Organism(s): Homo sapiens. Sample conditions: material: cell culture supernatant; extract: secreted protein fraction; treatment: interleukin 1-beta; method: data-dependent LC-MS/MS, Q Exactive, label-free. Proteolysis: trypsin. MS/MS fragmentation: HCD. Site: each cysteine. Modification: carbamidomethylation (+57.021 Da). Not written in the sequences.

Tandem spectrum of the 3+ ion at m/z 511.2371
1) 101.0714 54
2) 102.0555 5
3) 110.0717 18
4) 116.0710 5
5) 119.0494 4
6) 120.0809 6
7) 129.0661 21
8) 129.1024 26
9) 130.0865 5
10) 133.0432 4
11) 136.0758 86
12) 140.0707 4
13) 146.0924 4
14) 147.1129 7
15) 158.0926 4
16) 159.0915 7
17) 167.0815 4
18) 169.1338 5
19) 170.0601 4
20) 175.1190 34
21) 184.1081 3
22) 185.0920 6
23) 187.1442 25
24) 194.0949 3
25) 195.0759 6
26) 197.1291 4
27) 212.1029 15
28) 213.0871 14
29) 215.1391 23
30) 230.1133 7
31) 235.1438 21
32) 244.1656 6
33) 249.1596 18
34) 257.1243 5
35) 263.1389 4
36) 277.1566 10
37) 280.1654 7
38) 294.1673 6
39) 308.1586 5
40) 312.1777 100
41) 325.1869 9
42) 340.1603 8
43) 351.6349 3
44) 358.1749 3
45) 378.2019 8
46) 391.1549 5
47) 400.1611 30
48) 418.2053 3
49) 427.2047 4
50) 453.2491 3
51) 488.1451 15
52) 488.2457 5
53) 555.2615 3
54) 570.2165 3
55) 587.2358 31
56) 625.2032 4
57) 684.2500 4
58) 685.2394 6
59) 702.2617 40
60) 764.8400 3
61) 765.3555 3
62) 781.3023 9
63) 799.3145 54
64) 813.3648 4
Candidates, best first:
1) GAQTLYVPN(deam)CDHR - confident, 99%
Molecular formula: C64H98N20O22S
Precursor mass error: +0.6 ppm
Intensity explained: 83%
Bonds covered: 9 of 12
Assignments: {"y(1)": 175.12, "y(2)": 312.18, "y(3)": 427.20, "y(4)": 587.24, "y(5)": 702.26, "y(5)++": 351.63, "y(6)": 799.31, "y(6)++": 400.16, "b(2)": 129.07, "b(3)": 257.12, "b(4)": 358.17, "y(1)-NH3": 158.09, "y(2)-H2O": 294.17, "y(5)-H2O": 684.25, "y(5)-NH3": 685.24, "y(6)-H2O": 781.30, "y(6)-H2O++": 391.15, "b(4)-H2O": 340.16, "b(5)-H2O": 453.25, "a(2)": 101.07, "internal-VP-CO": 169.13, "internal-PN(deam)-CO": 185.09, "internal-TL-CO": 187.14, "internal-VP": 197.13, "internal-QT-H2O": 212.10, "internal-PN(deam)": 213.09, "internal-TL": 215.14, "internal-QT": 230.11, "internal-YV-CO": 235.14, "internal-LY-CO": 249.16, "internal-YV": 263.14, "internal-LY": 277.16, "internal-TLY": 378.20, "internal-PN(deam)CD": 488.15, "internal-PN(deam)CDH": 625.20, "Imm-H": 110.07, "Imm-C(cam)": 133.04, "Imm-Y": 136.08}